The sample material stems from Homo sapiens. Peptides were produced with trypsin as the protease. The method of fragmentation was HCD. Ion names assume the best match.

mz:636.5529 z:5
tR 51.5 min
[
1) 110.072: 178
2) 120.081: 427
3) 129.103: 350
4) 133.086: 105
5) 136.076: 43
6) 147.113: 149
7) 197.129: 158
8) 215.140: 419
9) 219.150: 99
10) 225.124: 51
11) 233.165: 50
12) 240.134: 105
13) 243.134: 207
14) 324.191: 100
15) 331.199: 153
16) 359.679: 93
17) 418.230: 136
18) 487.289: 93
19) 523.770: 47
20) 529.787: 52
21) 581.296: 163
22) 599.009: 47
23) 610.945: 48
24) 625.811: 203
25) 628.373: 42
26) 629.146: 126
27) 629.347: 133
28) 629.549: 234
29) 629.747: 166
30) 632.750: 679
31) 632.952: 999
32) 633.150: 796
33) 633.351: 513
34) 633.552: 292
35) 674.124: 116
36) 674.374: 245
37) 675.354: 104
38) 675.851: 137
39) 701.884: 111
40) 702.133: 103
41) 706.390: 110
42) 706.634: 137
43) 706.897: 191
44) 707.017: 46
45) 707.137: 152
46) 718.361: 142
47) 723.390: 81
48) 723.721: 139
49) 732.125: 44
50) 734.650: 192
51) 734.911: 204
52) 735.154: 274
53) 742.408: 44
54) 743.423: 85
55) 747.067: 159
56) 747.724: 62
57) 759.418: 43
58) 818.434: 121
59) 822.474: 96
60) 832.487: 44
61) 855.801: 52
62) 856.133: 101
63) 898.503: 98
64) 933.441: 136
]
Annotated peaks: 147.11 is y(1)+, 331.20 is y(3)+, 418.23 is y(4)+, 581.30 is y(5)+, 718.36 is y(6)+, 359.68 is y(6)++, 933.44 is y(8)+, 523.77 is y(9)++, 625.81 is y(11)++, 675.35 is y(12)++, 723.39 is y(19)+++, 747.07 is y(20)+++, 855.80 is y(23)+++, 898.50 is y(24)+++, 243.13 is b(2)+, 129.10 is y(1)-H2O+, 225.12 is b(2)-H2O+, 822.47 is b(7)-H2O+, 832.49 is b(15)-H2O++, 215.14 is a(2)+, 632.75 is parent-H2O^5, 632.95 is parent-NH3^5, 110.07 is imm H, 120.08 is imm F, 136.08 is imm Y, 633.15 is parent-NH3^5 isotope, 633.35 is parent-NH3^5 2nd isotope, 633.55 is parent-NH3^5 3rd isotope, 675.85 is y(12)++ isotope, 723.72 is y(19)+++ isotope, 856.13 is y(23)+++ isotope
Matches:
1) ELIEKINVAAKRGMKFVGFISQHYSPSK with an M+1 precursor (strong, 90%)
PTMs: none; Molecular formula: C145H233N39O39S; Matched intensity: 65%; Bonds covered: 14 of 27; Protein's organism: Homo sapiens; Measured neutral mass: 3177.728 Da (M+1 peak); Residues whose order the peaks leave open: E1-L2, I3-E4, I6-V8, A10-F16, G18-F19, S21-Q22, P26-S27